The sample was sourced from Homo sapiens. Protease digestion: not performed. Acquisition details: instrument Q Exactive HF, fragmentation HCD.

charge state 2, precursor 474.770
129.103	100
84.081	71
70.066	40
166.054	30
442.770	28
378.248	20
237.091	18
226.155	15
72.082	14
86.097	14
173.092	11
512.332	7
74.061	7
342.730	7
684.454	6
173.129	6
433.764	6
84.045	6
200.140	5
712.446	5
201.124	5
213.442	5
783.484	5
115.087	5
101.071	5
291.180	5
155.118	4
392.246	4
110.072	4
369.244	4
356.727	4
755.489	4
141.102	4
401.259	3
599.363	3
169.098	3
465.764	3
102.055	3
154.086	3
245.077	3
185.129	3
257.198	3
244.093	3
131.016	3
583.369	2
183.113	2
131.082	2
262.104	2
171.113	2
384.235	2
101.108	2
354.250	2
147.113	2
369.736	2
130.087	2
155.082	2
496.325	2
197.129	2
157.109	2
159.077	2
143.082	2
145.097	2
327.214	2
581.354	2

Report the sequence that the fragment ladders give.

Precursor m/z 474.770, charge 2+, neutral mass 947.525 Da.

The b ions, taken from the N-terminus, build up from a proton (1.007):
b ion 327.214: +326.207 = a stretch of undetermined residues
b ion 384.235: +57.021 = G
b ion 512.332: +128.097 = K
b ion 599.363: +87.031 = S
b ion 712.446: +113.083 = L/I
b ion 783.484: +71.038 = A
Whole peptide (MH+, less water) minus the last b ion: 147.04 = M(+15.99)

Together the steps give [326.207]GKSLAM[Oxidation], with each open stretch written as its mass. Any L could be I.

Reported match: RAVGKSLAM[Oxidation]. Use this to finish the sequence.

Gap 326.207 -> RAV (326.207)
The peptide's calculated mass is 947.522 Da.

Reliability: high
Marked peaks:
V immonium 72.082
K-17 immonium 84.081
L/I immonium 86.097
K immonium 101.108
y1-64 102.055
y1 166.054
y2-64 173.092
y2 237.091
b6-18^2 291.180
b3 327.214
b7^2 356.727
b4 384.235
b8^2 392.246
precursor-64^2 442.770
precursor-18^2 465.764
b5 512.332
b6-18 581.354
b6 599.363
a7 684.454
b7 712.446
a8 755.489
b8 783.484